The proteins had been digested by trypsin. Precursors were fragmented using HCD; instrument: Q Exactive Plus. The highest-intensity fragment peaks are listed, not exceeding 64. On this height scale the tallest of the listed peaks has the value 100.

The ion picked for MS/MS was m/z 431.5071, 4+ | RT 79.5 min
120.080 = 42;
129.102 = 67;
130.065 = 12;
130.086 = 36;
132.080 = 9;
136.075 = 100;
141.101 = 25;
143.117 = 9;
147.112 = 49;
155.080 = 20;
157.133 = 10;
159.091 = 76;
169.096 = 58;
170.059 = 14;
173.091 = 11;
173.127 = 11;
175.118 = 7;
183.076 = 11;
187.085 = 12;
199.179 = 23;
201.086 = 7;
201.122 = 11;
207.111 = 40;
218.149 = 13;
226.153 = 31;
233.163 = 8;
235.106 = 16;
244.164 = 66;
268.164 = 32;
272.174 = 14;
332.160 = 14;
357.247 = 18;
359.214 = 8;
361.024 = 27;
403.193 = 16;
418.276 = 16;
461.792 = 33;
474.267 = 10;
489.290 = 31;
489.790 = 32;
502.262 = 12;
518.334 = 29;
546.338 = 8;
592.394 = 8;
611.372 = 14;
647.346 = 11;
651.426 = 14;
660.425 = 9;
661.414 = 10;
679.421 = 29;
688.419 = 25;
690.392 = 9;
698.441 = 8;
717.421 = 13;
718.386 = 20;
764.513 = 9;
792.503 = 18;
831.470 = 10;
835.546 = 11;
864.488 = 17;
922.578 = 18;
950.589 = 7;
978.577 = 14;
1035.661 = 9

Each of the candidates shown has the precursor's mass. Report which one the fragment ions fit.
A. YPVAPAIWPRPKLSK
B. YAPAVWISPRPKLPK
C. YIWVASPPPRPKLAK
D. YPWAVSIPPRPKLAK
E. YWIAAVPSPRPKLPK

Option B, YAPAVWISPRPKLPK. Matched b and y ions by option: 1 for A, 14 for B, 2 for C, 2 for D and 7 for E.

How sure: 99%
Fragment assignments: 129.102 y1-H2O, 130.086 y1-NH3, 136.075 imm Y, 141.101 int AP-CO, 147.112 y1, 159.091 imm W, 169.096 int AP, 173.127 int IS-CO, 201.122 int IS, 207.111 a2, 226.153 y2-H2O, 235.106 b2, 244.164 y2, 268.164 int PAV, 332.160 b3, 357.247 y3, 403.193 b4, 418.276 y7++, 461.792 y8++, 474.267 a5, 502.262 b5, 518.334 y9++, 611.372 y10++, 835.546 y7, 922.578 y8, 1035.661 y9